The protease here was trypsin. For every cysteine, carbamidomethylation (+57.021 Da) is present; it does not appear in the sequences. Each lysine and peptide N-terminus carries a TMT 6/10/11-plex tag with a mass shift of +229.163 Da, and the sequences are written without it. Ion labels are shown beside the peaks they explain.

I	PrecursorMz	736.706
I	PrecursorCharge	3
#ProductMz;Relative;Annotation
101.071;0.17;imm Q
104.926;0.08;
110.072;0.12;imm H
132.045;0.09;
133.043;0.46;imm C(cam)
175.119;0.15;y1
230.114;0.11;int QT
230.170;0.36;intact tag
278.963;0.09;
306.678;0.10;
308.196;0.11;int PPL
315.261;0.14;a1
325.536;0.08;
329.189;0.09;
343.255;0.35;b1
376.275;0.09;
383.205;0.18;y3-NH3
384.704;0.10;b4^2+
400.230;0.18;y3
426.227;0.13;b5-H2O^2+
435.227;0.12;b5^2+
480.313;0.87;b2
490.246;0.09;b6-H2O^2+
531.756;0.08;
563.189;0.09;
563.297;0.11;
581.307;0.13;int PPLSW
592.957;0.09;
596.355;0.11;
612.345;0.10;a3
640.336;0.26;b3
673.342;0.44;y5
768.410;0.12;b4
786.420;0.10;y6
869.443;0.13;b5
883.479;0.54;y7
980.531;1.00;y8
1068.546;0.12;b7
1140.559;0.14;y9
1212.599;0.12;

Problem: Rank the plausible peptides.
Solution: LHCQTQACPPLSWPQR
Est. probability: 99%

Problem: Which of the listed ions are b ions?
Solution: b1, b2, b3, b4, b5 and b7.

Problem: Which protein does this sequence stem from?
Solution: Interleukin-1 receptor-associated kinase 1 (IRAK1, P51617), residues 300 to 315.

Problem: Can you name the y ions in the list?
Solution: y1, y3, y5, y6, y7, y8 and y9.

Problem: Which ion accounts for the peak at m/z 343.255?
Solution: Ion b1 is the peak at m/z 343.255: the first residue (L), charge 1+.